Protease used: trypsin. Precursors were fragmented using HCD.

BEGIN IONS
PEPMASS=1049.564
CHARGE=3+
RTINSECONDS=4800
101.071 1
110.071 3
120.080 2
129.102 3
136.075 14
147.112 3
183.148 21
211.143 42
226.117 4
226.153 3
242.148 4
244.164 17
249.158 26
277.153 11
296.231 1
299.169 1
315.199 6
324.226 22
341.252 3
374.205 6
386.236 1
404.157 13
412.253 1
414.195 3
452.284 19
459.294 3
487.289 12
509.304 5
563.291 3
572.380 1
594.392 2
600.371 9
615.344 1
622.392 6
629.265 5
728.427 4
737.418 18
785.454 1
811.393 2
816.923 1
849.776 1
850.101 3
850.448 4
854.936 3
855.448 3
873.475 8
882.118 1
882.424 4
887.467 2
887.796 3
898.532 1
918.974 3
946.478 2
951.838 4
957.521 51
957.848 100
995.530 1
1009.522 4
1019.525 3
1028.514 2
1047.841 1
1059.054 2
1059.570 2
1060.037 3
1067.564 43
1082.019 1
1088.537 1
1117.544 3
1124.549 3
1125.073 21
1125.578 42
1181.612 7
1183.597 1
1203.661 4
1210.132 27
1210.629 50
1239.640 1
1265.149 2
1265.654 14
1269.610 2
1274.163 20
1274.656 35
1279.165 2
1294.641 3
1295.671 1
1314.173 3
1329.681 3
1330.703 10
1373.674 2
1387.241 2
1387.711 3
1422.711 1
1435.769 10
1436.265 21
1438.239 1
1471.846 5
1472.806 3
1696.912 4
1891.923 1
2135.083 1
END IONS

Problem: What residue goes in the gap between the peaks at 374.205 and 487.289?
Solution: Difference 113.084, in line with leucine or isoleucine (L/I) (residue mass 113.084).

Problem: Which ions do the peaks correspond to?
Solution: imm Q (101.071), y1-H2O (129.102), imm Y (136.075), y1 (147.112), y2-H2O (226.153), y2 (244.164), a2 (249.158), b2 (277.153), internal IQG (299.169), y3 (315.199), internal IPL (324.226), b3 (374.205), y4 (386.236), internal LIQG (412.253), internal QGID (414.195), internal PLIQ (452.284), a4 (459.294), b4 (487.289), internal PLIQG (509.304), y12²⁺ (563.291), a5 (572.380), b5 (600.371), internal PLIQGI (622.392), b6 (728.427), b7 (785.454), y17²⁺ (854.936), b8 (898.532), y18²⁺ (918.974), b17-NH3²⁺ (946.478), y11 (1028.514), y21-NH3²⁺ (1059.054), y21²⁺ (1067.564), y22²⁺ (1125.073), y12 (1125.578), y23²⁺ (1181.612), y24²⁺ (1210.132), y24²⁺+i (1210.629), y25-H2O²⁺ (1265.149), y25-NH3²⁺ (1265.654), y25²⁺ (1274.163), y25²⁺+i (1274.656), y26²⁺ (1330.703), y27²⁺ (1387.241), y28²⁺ (1435.769), y28²⁺+i (1436.265)

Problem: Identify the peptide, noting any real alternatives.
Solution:
* YIPLIQGIDPSLQAENRIPGPSQTTAAAPK 99%

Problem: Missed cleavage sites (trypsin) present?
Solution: The sequence shows 1: after R17.

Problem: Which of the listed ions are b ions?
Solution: b2, b3, b4, b5, b6, b7 and b8.